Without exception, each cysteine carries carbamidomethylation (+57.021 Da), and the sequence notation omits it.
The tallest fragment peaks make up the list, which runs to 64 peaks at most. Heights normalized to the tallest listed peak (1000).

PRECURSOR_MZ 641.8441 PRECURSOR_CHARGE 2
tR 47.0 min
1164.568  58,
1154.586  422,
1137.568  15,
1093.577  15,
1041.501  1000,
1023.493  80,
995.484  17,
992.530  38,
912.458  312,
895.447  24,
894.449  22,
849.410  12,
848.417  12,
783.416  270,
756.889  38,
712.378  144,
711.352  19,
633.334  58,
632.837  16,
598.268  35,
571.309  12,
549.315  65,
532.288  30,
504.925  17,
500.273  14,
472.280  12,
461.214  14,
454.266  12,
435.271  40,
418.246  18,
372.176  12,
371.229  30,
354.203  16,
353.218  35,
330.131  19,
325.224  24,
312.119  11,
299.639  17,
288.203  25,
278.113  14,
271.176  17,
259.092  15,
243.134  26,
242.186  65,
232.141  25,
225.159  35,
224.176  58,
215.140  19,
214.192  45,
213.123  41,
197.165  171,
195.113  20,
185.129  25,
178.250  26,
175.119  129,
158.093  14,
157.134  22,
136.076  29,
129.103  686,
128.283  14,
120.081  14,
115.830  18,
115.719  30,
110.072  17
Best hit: KIEEAYNFIR (confidence 99%)
Precursor mass error: +1.5 ppm
Intensity explained: 70%
Bonds covered: 9 of 9
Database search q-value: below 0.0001
Interpreted peaks: 120.08 = imm. F, 136.08 = imm. Y, 158.09 = y1-NH3, 175.12 = y1, 214.19 = a2, 215.14 = internal IE-CO, 224.18 = b2-H2O, 225.16 = b2-NH3, 242.19 = b2, 243.13 = internal IE, 259.09 = internal EE, 271.18 = y2-NH3, 278.11 = internal YN, 288.20 = y2, 312.12 = internal EEA-H2O, 330.13 = internal EEA, 353.22 = b3-H2O, 354.20 = b3-NH3, 371.23 = b3, 372.18 = internal IEE, 418.25 = y3-NH3, 435.27 = y3, 472.28 = a4, 500.27 = b4, 532.29 = y4-NH3, 549.32 = y4, 571.31 = b5, 632.84 = p-H2O^2, 633.33 = p-NH3^2, 712.38 = y5, 783.42 = y6, 848.42 = b7, 894.45 = y7-H2O, 895.45 = y7-H2O M+1, 912.46 = y7, 995.48 = b8, 1023.49 = y8-H2O, 1041.50 = y8, 1137.57 = y9-NH3, 1154.59 = y9

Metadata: Sample: Moorella thermoacetica ATCC 39073. Experimental condition: strain: ATCC 39073. Proteolytic enzyme: trypsin. Precursors were fragmented using HCD; instrument: Orbitrap Fusion Lumos.